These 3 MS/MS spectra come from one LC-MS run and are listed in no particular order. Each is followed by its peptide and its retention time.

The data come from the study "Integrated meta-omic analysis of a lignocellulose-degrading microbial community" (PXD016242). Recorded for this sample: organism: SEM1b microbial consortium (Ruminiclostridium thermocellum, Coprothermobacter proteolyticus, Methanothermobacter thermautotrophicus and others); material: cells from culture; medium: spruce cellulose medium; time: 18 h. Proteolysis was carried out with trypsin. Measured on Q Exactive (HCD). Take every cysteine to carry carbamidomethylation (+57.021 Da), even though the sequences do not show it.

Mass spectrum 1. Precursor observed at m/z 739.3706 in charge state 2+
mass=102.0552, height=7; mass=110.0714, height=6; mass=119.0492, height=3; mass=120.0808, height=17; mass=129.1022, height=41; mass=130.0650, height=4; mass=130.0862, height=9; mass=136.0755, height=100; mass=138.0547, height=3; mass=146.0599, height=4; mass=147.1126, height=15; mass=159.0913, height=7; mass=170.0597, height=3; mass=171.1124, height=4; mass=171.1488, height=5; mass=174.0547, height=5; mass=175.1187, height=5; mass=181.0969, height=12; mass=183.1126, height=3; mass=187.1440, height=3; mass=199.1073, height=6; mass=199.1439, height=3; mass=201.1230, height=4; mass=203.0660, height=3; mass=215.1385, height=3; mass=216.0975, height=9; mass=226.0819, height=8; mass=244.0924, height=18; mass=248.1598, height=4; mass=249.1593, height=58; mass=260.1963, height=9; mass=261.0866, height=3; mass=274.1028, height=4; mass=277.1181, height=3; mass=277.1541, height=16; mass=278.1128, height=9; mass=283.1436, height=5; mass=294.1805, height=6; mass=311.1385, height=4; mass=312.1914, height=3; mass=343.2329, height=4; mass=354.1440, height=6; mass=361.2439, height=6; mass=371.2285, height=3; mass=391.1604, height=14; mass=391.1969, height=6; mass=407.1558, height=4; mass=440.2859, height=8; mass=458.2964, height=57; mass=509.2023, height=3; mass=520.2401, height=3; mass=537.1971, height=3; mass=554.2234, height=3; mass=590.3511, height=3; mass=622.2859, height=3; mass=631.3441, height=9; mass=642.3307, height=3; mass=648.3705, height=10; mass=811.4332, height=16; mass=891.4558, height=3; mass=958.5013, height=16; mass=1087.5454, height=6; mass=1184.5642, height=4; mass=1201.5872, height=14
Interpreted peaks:
ion	m/z
y(1)	147.1126
y(2)	260.1963
y(3)	361.2439
y(4)	458.2964
y(5)	648.3705
y(6)	811.4332
y(7)	958.5013
y(8)	1087.5454
y(9)	1201.5872
b(2)	277.1541
b(3)	391.1969
b(4)	520.2401
y(1)-H2O	129.1022
y(1)-NH3	130.0862
y(3)-H2O	343.2329
y(4)-H2O	440.2859
y(5)-NH3	631.3441
y(9)-NH3	1184.5642
a(2)	249.1593
internal PT-CO	171.1124
internal PT-H2O	181.0969
internal TL-CO	187.1440
internal PT	199.1073
internal TL	215.1385
internal NE-CO	216.0975
internal NE-H2O	226.0819
internal NE	244.0924
internal EF	277.1181
internal YN	278.1128
internal FY-CO	283.1436
internal PTL-H2O	294.1805
internal FY	311.1385
internal PTL	312.1914
internal YW[Trp->Kynurenin]	354.1440
internal NEF	391.1604
internal YNE	407.1558
internal YNEF	554.2234
immonium E	102.0552
immonium F	120.0808
immonium Y	136.0755
immonium W	159.0913
First choice: LYNEFYW[Trp->Kynurenin]PTLK
How sure: 90%
tR = 33.5 min

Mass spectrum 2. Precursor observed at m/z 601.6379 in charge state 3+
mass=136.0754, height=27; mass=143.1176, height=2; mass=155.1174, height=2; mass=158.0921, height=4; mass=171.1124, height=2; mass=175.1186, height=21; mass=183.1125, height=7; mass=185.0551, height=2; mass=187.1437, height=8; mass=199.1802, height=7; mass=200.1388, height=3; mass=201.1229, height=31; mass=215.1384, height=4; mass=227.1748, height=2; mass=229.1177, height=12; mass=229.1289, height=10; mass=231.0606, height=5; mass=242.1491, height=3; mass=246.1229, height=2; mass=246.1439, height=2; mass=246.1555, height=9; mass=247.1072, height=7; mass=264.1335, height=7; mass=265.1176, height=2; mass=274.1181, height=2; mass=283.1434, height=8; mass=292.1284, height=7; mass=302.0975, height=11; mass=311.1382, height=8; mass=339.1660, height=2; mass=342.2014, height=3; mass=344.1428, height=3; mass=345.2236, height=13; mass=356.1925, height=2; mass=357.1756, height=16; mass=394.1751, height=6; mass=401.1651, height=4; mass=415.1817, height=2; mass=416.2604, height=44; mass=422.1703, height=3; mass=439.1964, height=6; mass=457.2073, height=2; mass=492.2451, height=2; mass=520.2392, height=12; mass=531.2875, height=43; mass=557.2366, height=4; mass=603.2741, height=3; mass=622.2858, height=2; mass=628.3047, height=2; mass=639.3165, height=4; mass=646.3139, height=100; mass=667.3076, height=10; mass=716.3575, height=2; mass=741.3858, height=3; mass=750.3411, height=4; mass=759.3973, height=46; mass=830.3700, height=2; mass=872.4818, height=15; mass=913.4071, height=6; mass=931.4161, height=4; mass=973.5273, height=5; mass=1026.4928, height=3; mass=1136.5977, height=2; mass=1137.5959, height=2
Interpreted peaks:
ion	m/z
y(1)	175.1186
y(2)	246.1555
y(3)	345.2236
y(4)	416.2604
y(5)	531.2875
y(6)	646.3139
y(7)	759.3973
y(8)	872.4818
y(9)	973.5273
y(10)	1136.5977
b(2)	229.1177
b(3)	357.1756
b(4)	520.2392
b(5)	667.3076
b(6)	830.3700
b(7)	931.4161
y(1)-NH3	158.0921
y(2)-NH3	229.1289
y(6)-H2O	628.3047
y(7)-H2O	741.3858
b(3)-H2O	339.1660
b(7)-H2O	913.4071
b(8)-H2O	1026.4928
a(2)	201.1229
a(4)	492.2451
a(5)	639.3165
internal AV-CO	143.1176
internal AV	171.1124
internal TL-CO	187.1437
internal LI-CO	199.1802
internal TL	215.1384
internal LI	227.1748
internal DD	231.0606
internal LQ	242.1491
internal YT-H2O	247.1072
internal QY-CO	264.1335
internal YT	265.1176
internal YF-CO	283.1434
internal QY	292.1284
internal DDA	302.0975
internal YF	311.1382
internal LID	342.2014
internal IDD	344.1428
internal DDAV	401.1651
internal IDDA	415.1817
internal QYF	439.1964
immonium Y	136.0754
y(10) 13C	1137.5959
First choice: N[Deamidated]LQYFYTLIDDAVAR
How sure: 98%
tR = 72.9 min

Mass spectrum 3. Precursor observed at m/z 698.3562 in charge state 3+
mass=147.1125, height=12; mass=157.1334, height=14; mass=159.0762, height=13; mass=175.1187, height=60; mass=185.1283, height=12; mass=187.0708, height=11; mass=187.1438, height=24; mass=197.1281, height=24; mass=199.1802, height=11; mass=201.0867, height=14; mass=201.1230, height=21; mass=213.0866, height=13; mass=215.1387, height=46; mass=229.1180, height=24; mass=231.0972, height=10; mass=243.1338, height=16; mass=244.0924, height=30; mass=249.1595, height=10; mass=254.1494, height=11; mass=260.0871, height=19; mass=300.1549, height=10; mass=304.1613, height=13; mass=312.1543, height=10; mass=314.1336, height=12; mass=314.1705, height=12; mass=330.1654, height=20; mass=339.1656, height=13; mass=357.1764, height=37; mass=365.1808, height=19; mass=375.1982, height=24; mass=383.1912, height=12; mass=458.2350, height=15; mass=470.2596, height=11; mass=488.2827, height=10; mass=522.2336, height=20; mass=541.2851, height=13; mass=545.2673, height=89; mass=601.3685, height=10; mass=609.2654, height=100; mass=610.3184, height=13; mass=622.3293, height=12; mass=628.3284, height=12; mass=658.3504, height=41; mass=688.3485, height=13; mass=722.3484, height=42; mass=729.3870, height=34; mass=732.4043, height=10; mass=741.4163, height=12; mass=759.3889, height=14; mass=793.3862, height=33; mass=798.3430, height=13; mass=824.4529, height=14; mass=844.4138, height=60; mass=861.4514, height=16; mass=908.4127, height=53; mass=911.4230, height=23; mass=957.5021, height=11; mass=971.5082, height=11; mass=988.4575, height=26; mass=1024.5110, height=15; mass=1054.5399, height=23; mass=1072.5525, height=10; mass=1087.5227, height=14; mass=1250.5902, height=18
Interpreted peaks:
ion	m/z
y(1)	175.1187
y(2)	304.1613
y(3)	375.1982
y(4)	522.2336
y(5)	609.2654
y(6)	722.3484
y(7)	793.3862
y(8)	908.4127
b(2)	229.1180
b(3)	357.1764
b(4)	470.2596
b(6)	628.3284
b(7)	741.4163
b(9)	971.5082
b(10)	1072.5525
y(4)-CH4SO	458.2350
y(5)-CH4SO	545.2673
y(6)-CH4SO	658.3504
y(7)-CH4SO	729.3870
y(8)-CH4SO	844.4138
y(9)-CH4SO	957.5021
b(3)-H2O	339.1656
b(6)-H2O	610.3184
b(8)-H2O	824.4529
b(10)-H2O	1054.5399
a(2)	201.1230
internal LDA	300.1549
internal TLD-H2O	312.1543
internal TLD	330.1654
First choice: LN[Deamidated]QIGTLTETLDAISM[Oxidation]AER
How sure: 95%
tR = 52.9 min